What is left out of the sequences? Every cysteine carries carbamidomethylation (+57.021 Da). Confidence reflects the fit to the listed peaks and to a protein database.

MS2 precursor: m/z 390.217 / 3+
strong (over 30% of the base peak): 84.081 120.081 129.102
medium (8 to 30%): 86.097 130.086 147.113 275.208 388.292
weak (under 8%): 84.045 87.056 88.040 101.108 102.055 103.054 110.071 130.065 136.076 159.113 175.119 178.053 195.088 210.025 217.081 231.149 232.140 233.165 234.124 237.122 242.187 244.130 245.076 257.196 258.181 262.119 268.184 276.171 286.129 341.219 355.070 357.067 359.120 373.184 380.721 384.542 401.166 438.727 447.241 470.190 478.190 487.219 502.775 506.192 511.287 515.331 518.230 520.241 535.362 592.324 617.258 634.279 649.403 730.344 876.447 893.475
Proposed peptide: FKDENFIKK, probability 0.99
Formula: C55H85N13O15
Monoisotopic mass: 1167.6288 Da
Cleavages seen: 7 of 8
Neutral mass: 1167.629 Da
Residues the ladder does not order: D3-E4
Peak annotations: 84.05 = imm. E-18, 84.08 = imm. K-17, 86.10 = imm. L/I, 87.06 = imm. N, 88.04 = imm. D, 101.11 = imm. K, 102.06 = imm. E, 120.08 = imm. F, 129.10 = y1-18, 130.09 = y1-17, 147.11 = y1, 217.08 = DE-28 internal, 234.12 = NF-28 internal, 242.19 = IK internal, 244.13 = KD internal, 245.08 = DE internal, 257.20 = y2-18, 258.18 = y2-17, 262.12 = NF internal, 268.18 = y4^2, 275.21 = y2, 276.17 = b2, 359.12 = DEN internal, 373.18 = b3-18, 380.72 = y6-18^2, 384.54 = p-17^3, 388.29 = y3, 438.73 = y7-17^2, 447.24 = y7^2, 487.22 = KDEN internal, 502.78 = y8-17^2, 506.19 = DENF internal, 511.29 = y8^2, 520.24 = b4, 535.36 = y4, 617.26 = b5-17, 634.28 = b5, 649.40 = y5, 876.45 = y7-17, 893.48 = y7

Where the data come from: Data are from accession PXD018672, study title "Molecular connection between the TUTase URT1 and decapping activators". Source species: Arabidopsis thaliana. Anti-myc or anti-GFP magnetic bead IP from flower extracts, formaldehyde crosslinking in some; trypsin digestion; nanoLC-MS/MS on Q Exactive+ or TripleTOF 5600; spectral count quantification. Proteolysis: trypsin.